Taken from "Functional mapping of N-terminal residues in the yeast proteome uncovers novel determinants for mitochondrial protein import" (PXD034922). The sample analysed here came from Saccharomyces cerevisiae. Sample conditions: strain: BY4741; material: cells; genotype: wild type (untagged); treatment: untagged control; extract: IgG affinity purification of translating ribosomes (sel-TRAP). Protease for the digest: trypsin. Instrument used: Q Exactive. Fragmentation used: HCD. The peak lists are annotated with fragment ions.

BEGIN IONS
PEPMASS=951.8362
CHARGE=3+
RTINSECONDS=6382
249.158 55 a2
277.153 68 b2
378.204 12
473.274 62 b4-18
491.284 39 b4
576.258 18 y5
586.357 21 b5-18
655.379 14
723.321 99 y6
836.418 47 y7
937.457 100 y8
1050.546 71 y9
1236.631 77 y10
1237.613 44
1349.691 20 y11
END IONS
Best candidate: YILTISIIDETNQLWLTLFDDQAK (0.90)
Mods: none; Formula: C132H205N29O41; Theoretical neutral mass: 2852.4848 Da; Precursor error: +0.7 ppm; Explained intensity: 91%; Bond coverage: 9 of 23; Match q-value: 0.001